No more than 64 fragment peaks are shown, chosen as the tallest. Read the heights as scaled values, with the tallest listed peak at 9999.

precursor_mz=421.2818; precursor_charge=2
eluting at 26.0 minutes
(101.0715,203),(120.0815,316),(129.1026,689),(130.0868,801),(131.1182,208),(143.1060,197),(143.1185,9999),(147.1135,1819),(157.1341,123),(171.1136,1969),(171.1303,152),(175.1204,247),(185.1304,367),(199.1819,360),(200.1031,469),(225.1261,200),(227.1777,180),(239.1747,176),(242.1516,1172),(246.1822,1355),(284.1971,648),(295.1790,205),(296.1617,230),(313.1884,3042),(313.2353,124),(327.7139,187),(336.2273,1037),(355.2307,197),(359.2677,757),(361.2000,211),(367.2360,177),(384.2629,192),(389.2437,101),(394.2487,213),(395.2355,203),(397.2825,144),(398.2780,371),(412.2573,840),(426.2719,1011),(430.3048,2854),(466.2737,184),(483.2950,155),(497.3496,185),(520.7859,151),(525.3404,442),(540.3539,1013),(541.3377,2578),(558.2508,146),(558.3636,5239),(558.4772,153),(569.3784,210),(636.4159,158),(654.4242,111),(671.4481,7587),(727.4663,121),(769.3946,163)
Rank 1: GLIQALVK
Certainty: confident
Other candidates: none found
Mods: none | Molecular formula: C39H72N10O10 | Mass error: +6.8 ppm | Intensity explained: 88% | Cleavages seen: 6 of 7 | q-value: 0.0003 | Taxon: Acididesulfobacillus acetoxydans | Measured neutral mass: 840.549 Da
Fragment matches: 101.0715 = imm(Q); 129.1026 = y1-H2O; 130.0868 = y1-NH3; 143.1185 = a2; 147.1135 = y1; 157.1341 = int. AL-CO; 171.1136 = b2; 185.1304 = int. AL; 199.1819 = int. LI-CO; 200.1031 = int. QA; 227.1777 = int. LI; 242.1516 = int. IQ; 246.1822 = y2; 284.1971 = b3; 313.1884 = int. IQA; 327.7139 = y6-NH3²⁺; 336.2273 = y6²⁺; 359.2677 = y3; 384.2629 = a4; 394.2487 = b4-H2O; 412.2573 = b4; 426.2719 = int. LIQA; 430.3048 = y4; 483.2950 = b5; 541.3377 = y5-NH3; 558.3636 = y5; 654.4242 = y6-NH3; 671.4481 = y6

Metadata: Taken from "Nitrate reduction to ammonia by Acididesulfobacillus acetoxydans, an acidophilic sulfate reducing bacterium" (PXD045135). The sample originates from Acididesulfobacillus acetoxydans. Conditions of this sample: strain: DSM 29876; material: cells; medium: anoxic basal medium with glycerol and yeast extract; time: mid-exponential phase; treatment: nitrate as electron acceptor (20 mM nitrate). The protein sample was treated with trypsin for digestion. Measured on Orbitrap Exploris 480 (HCD).